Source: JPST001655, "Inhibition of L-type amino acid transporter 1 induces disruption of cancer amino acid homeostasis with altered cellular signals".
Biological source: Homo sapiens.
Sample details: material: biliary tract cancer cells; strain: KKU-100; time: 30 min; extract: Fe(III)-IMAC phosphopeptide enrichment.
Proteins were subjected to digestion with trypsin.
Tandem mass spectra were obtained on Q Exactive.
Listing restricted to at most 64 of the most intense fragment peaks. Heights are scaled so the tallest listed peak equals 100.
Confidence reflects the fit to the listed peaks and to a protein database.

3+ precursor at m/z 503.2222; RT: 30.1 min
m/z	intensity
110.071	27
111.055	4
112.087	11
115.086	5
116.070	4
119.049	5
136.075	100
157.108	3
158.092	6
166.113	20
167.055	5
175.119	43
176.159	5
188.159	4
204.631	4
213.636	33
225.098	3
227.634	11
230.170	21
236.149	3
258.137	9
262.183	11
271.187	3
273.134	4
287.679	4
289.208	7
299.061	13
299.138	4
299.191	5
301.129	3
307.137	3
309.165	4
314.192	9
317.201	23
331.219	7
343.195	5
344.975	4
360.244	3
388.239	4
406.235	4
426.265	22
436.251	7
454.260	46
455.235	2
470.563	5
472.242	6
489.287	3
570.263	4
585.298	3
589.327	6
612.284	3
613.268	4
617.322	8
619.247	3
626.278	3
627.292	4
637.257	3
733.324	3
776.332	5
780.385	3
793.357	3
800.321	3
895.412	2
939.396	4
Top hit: (tmt)-SHYYDS(ph)DRR
Confidence: 99%
Modifications: a TMT 6/10/11-plex tag on the N-terminus and phosphorylation on S6
Calculated mass: 1506.6456 Da
Precursor error: -0.5 ppm
Share of listed intensity explained: 68%
Backbone bonds with an ion: 7 of 8
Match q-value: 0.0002
Measured neutral mass: 1506.645 Da
Order not fixed by the main ion series: S6-D7
Fragment matches: imm. Y at 136.075, b2 at 454.260, y1 at 175.119, imm. H at 110.071, b1 at 317.201, a2 at 426.265, intact tag at 230.170, y2++ at 166.113, imm. R-NH3 at 112.087, b2++ at 227.634, y4-H3PO4++ at 258.137, y2-NH3 at 314.192, b3 at 617.322, a1 at 289.208, b2-H2O at 436.251, y2 at 331.219, a3 at 589.327, y1-NH3 at 158.092, parent-H3PO4+++ at 470.563, internal HY-CO at 273.134, b3++ at 309.165, y1-H2O at 157.108, internal HY at 301.129, b4 at 780.385, y6-H3PO4 at 793.357, b5 at 895.412